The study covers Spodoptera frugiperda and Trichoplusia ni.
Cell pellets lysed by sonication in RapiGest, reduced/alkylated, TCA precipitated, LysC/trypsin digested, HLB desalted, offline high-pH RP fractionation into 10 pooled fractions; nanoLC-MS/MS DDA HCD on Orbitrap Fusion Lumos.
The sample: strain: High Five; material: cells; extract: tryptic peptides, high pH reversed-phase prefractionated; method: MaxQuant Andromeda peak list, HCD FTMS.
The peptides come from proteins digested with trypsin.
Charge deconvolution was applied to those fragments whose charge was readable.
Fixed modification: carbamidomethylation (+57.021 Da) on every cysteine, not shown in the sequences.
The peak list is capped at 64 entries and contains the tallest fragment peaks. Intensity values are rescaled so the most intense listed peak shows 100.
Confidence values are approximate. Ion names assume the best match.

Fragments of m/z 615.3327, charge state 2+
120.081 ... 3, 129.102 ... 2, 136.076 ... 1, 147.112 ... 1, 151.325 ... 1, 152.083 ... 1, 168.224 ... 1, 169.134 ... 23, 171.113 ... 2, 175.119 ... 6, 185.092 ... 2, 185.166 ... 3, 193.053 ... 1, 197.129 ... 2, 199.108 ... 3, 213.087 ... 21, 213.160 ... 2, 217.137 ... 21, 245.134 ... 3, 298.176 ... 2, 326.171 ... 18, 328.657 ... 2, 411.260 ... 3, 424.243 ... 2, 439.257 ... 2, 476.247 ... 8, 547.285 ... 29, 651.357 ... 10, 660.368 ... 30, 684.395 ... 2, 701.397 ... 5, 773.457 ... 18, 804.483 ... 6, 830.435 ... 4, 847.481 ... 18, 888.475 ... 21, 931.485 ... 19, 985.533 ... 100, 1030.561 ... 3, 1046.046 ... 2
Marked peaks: 175.12 [y1], 185.09 [internal PD-CO], 213.09 [internal PD], 217.14 [a2], 245.13 [b2], 326.17 [internal PDI], 439.26 [internal PDII], 476.25 [y4], 547.29 [y5], 660.37 [y6], 773.46 [y7], 888.48 [y8], 985.53 [y9]
Candidate: IMPDIIATAER
Estimated confidence: 99%
PTMs: none | Molecular formula: C53H92N14O17S | Monoisotopic mass: 1228.6486 Da | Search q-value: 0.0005 | Neutral mass: 1228.651 Da | Order not fixed by the main ion series: I1-M2, T8-E10